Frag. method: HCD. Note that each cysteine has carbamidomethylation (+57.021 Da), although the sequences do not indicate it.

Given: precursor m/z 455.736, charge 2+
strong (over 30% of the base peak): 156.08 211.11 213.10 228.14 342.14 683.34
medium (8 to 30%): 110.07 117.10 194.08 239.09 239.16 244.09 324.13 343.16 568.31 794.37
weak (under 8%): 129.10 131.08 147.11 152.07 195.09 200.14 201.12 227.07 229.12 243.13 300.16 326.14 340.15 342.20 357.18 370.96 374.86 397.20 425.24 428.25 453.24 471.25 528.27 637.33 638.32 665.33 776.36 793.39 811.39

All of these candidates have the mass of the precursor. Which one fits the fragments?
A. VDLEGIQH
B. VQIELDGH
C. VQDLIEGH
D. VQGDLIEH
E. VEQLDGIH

Option C: VQDLIEGH. Totals of matched b and y ions: 2 for A, 5 for B, 8 for C, 4 for D and 4 for E.

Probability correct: 99%
Annotation: 110.07 Imm-H, 156.08 y1+, 195.09 y2-H2O+, 200.14 a2+, 201.12 internal DL-CO, 211.11 b2-NH3+, 213.10 y2+, 228.14 b2+, 229.12 internal DL, 243.13 internal IE, 244.09 internal QD, 300.16 internal IEG, 324.13 y3-H2O+, 326.14 b3-NH3+, 342.14 y3+, 342.20 internal DLI, 343.16 b3+, 357.18 internal QDL, 397.20 y7-H2O++, 568.31 y5+, 665.33 y6-H2O+, 683.34 y6+, 793.39 y7-H2O+, 794.37 y7-NH3+, 811.39 y7+